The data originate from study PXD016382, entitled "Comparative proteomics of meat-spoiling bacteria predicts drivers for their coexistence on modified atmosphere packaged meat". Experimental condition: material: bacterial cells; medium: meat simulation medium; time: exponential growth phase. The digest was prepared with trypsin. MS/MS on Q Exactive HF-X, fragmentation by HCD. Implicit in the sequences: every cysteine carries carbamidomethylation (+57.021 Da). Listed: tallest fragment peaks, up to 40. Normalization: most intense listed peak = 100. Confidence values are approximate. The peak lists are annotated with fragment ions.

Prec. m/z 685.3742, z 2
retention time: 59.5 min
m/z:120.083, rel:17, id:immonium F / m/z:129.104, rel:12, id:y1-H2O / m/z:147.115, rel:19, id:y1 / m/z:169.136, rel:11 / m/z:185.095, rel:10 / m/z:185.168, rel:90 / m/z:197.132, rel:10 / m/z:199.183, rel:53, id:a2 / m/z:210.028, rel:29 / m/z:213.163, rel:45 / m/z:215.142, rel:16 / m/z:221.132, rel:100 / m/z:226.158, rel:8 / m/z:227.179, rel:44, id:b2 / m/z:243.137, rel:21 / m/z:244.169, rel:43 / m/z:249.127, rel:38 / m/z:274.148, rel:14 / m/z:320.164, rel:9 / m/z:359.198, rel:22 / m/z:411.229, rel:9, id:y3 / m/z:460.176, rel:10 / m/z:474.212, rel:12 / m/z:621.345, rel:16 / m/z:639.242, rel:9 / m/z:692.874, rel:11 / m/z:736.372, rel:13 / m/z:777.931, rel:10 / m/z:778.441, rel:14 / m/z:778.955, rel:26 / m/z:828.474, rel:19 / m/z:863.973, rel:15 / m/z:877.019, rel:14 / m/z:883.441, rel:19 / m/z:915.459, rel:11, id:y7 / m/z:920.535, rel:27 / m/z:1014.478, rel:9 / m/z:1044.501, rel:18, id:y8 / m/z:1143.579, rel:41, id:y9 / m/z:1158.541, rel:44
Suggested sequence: ILVEDLFEYTK - confident, 99%
Mods: none; Formula: C65H100N12O20; Monoisotopic mass: 1368.7177 Da; Matched intensity: 23%; Cleavages seen: 5 of 10; Residues the ladder does not order: D5-E8, Y9-T10
Probably co-isolated: VLGSMFDGIEFR (2+, m/z 685.85): b2 = 213.163, y5 = 621.345, y6 = 736.372, y7 = 883.441, y10 = 1158.541